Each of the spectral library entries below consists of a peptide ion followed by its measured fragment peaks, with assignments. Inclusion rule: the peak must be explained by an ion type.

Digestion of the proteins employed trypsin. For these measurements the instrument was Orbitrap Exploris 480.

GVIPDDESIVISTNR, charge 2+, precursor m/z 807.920
129.102 : 3 "a2+"; 157.097 : 4 "b2+"; 175.119 : 1 "y1+"; 185.092 : 2 "int. PD-CO"; 213.087 : 3 "int. PD"; 270.182 : 2 "b3+"
328.114 : 6 "int. PDD"; 390.209 : 2 "y3+"; 457.157 : 8 "int. PDDE"; 477.242 : 13 "y4+"; 544.188 : 5 "int. PDDES"; 590.325 : 15 "y5+"
657.272 : 4 "int. PDDESI"; 689.393 : 25 "y6+"; 802.477 : 9 "y7+"; 889.510 : 17 "y8+"; 1018.553 : 9 "y9+"; 1133.578 : 15 "y10+"
1248.606 : 17 "y11+"; 1327.653 : 5 "y12-H2O+"; 1328.632 : 2 "y12-NH3+"; 1345.659 : 100 "y12+"; 1458.743 : 6 "y13+"
ID confidence: very strong, 99%

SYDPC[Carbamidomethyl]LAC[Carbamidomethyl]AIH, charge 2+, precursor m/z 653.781
110.071 : 18 "imm(H)"; 136.076 : 20 "imm(Y)"; 156.077 : 35 "y1+"; 223.108 : 77 "a2+"; 251.103 : 18 "b2+"; 269.161 : 8 "y2+"
366.129 : 11 "b3+"; 371.174 : 13 "int. PC[Carbamidomethyl]L"; 442.212 : 9 "int. PC[Carbamidomethyl]LA"; 500.228 : 13 "y4+"; 571.265 : 30 "y5+"; 673.280 : 24 "int. PC[Carbamidomethyl]LAC[Carbamidomethyl]A"
684.350 : 26 "y6+"; 844.378 : 28 "y7+"; 941.432 : 100 "y8+"; 1056.454 : 9 "y9+"
ID confidence: very strong, 99%

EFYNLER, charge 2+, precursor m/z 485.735
112.087 : 1 "imm(R-NH3)"; 120.081 : 27 "imm(F)"; 136.075 : 84 "imm(Y)"; 158.092 : 2 "y1-NH3+"; 175.119 : 24 "y1+"; 200.139 : 1 "int. NL-CO"
228.134 : 1 "int. NL"; 243.133 : 2 "int. LE"; 249.124 : 36 "a2+"; 259.108 : 5 "b2-H2O+"; 277.118 : 4 "b2+"; 278.114 : 11 "int. YN"
286.151 : 3 "y2-H2O+"; 287.135 : 4 "y2-NH3+"; 304.162 : 16 "y2+"; 391.197 : 2 "int. YNL"; 400.218 : 3 "y3-NH3+"; 417.245 : 27 "y3+"
422.171 : 3 "b3-H2O+"; 514.261 : 26 "y4-NH3+"; 531.288 : 71 "y4+"; 677.325 : 20 "y5-NH3+"; 694.351 : 100 "y5+"; 841.422 : 8 "y6+"
ID confidence: very strong, 99%

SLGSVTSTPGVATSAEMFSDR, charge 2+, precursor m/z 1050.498
173.128 : 2 "a2+"; 175.119 : 4 "y1+"; 201.123 : 4 "b2+"; 258.145 : 2 "b3+"; 327.166 : 6 "b4-H2O+"; 345.177 : 5 "b4+"
377.177 : 1 "y3+"; 416.250 : 2 "a5+"; 426.235 : 5 "b5-H2O+"; 444.245 : 2 "b5+"; 524.245 : 2 "y4+"; 527.283 : 3 "b6-H2O+"
545.293 : 2 "b6+"; 614.314 : 1 "b7-H2O+"; 655.285 : 3 "y5+"; 715.360 : 2 "b8-H2O+"; 784.328 : 2 "y6+"; 855.367 : 2 "y7+"
942.396 : 4 "y8+"; 1043.445 : 8 "y9+"; 1114.483 : 16 "y10+"; 1213.548 : 2 "y11+"; 1270.575 : 6 "y12+"; 1349.615 : 2 "y13-H2O+"
1350.606 : 3 "y13-NH3+"; 1367.625 : 100 "y13+"; 1450.662 : 1 "y14-H2O+"; 1468.670 : 13 "y14+"; 1555.705 : 15 "y15+"; 1656.752 : 19 "y16+"
1755.830 : 2 "y17+"
ID confidence: very strong, 99%

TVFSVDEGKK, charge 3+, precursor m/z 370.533
120.081 : 100 "imm(F)"; 130.086 : 6 "y1-NH3+"; 147.113 : 9 "y1+"; 159.113 : 10 "int. SV-CO"; 173.128 : 86 "a2+"; 186.124 : 13 "int. GK"
187.108 : 3 "int. SV"; 201.123 : 10 "b2+"; 207.113 : 20 "int. FS-CO"; 217.097 : 4 "int. FS-H2O"; 235.108 : 11 "int. FS"; 257.196 : 34 "y2-H2O+"
275.209 : 4 "y2+"; 302.098 : 3 "int. DEG"; 332.229 : 12 "y3+"; 443.261 : 7 "y4-H2O+"; 461.272 : 22 "y4+"; 576.298 : 36 "y5+"
675.366 : 30 "y6+"; 744.385 : 5 "y7-H2O+"; 762.398 : 67 "y7+"
ID confidence: very strong, 99%